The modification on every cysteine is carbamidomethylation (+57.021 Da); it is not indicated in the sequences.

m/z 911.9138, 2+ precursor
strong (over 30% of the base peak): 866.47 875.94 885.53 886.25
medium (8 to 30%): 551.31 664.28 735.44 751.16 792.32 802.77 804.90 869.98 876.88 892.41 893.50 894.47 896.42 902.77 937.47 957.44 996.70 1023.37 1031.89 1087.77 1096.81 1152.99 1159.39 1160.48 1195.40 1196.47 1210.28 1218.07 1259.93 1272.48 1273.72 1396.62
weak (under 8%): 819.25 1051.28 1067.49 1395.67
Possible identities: {"AN[+0.9840]GIASLEEAMAICDEK": "50%"}
Measured neutral mass: 1821.813 Da
Ions assigned: 551.31 (y4), 664.28 (y5), 735.44 (y6), 819.25 (y15 2+), 866.47 (y7), 886.25 (b9), 902.77 (prec-H2O 2+), 937.47 (y8), 957.44 (b10), 1159.39 (b12), 1160.48 (b12 isotope), 1195.40 (y10), 1196.47 (y10 isotope), 1272.48 (b13), 1395.67 (y12)

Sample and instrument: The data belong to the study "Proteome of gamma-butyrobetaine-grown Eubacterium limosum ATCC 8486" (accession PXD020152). Organism of origin: Eubacterium limosum. Conditions of this sample: strain: ATCC 8486; genome: CP019962.1; material: cells; treatment: gamma-butyrobetaine as growth substrate; dose: 50 mM; medium: defined anaerobic low salt medium. Cleaved with trypsin. The peptides were measured on Orbitrap Fusion. Expect fragment mass errors of up to 0.5 m/z.